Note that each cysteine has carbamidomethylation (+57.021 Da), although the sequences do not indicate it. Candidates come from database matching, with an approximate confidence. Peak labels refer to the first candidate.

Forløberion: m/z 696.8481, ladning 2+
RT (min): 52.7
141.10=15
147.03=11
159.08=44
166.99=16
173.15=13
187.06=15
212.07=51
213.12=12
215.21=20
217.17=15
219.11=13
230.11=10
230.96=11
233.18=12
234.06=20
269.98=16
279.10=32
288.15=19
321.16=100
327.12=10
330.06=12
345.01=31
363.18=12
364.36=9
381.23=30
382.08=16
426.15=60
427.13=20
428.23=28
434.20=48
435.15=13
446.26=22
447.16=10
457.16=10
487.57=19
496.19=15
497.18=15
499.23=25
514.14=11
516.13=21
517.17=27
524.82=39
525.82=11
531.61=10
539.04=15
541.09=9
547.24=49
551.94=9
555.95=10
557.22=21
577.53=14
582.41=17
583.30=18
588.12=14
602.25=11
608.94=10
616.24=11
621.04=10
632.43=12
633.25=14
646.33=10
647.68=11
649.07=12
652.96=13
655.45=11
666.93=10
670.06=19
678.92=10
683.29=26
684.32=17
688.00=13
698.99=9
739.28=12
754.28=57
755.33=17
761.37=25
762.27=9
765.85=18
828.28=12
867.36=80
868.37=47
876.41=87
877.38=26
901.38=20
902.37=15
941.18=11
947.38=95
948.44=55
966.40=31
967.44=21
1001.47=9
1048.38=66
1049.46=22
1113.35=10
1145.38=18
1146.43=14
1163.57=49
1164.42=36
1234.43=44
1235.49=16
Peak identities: 147.03 y1 +K; 234.06 y2 +S; 321.16 y3 +S; 434.20 y4 +I; 547.24 y5 +L; 646.33 y6 +V; 761.37 y7 +D; 381.23 y7++; 876.41 y8 +D; 947.38 y9 +A; 1048.38 y10 +T; 524.82 y10++; 1163.57 y11 +D; 582.41 y11++; 1234.43 y12 +A; 159.08 b2 +GT; 230.11 b3 +A; 345.01 b4 +D; 446.26 b5 +T; 517.17 b6 +A; 141.10 b2-H2O; 212.07 b3-H2O; 327.12 b4-H2O; 428.23 b5-H2O; 499.23 b6-H2O; 828.28 b9-H2O; 688.00 p-H2O++; 435.15 y4 iso1; 762.27 y7 iso1; 877.38 y8 iso1; 948.44 y9 iso1; 1049.46 y10 iso1; 1164.42 y11 iso1; 1235.49 y12 iso1
Shortlist:
  GTADTADDVLISSK - secure, 99%
PTMs: none
Formula: C57H97N15O25
Theoretical neutral mass: 1391.6780 Da
Mass error: +2.6 ppm
Share of listed intensity explained: 50%
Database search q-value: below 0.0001
Organism: Filifactor alocis
Measured neutral mass: 1391.682 Da
Residues whose order the peaks leave open: G1-T2

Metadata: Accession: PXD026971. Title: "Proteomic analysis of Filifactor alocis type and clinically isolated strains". The biological material was derived from Filifactor alocis. Conditions of this sample: material: cells; medium: fastidious anaerobe agar; time: 3 days; extract: tryptic digest (PreOmics iST). The proteins were cleaved with trypsin. Run on Orbitrap Fusion, fragmented with HCD. Fragments were measured at unit resolution, so match them within 0.5 m/z.